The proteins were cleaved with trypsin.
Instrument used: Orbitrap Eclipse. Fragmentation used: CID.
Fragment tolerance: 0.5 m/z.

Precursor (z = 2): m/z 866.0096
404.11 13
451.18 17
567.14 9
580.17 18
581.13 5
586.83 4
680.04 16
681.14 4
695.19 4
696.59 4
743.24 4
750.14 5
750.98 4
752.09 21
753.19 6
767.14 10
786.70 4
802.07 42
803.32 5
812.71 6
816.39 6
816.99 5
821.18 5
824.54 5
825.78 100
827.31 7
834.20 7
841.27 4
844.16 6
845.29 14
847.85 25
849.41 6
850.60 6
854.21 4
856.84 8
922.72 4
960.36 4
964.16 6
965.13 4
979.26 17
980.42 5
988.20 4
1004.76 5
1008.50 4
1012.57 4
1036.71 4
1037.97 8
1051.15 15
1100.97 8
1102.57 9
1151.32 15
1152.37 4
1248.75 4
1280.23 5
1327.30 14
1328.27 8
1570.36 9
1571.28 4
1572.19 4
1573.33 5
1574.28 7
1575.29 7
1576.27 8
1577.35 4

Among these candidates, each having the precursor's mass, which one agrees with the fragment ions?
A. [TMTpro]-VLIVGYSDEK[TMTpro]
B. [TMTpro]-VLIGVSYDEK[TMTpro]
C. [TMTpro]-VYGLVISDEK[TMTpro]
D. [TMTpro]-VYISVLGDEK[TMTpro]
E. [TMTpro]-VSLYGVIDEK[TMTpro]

(D)
A count of matched b and y ions gives 9 for A, 9 for B, 9 for C, 15 for D and 11 for E.

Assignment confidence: 99%
Peak labels:
752.09 y4
580.17 y2
451.18 y1
979.26 b6
680.04 b3
1051.15 y7
1151.32 b8
1327.30 y9
404.11 b1
767.14 b4
567.14 b2
856.84 prec-H2O++
1328.27 y9 isotope
964.16 y6
753.19 y4 isotope
1280.23 b9
980.42 b6 isotope
581.13 y2 isotope
1152.37 b8 isotope
965.13 y6 isotope
695.19 y3
681.14 b3 isotope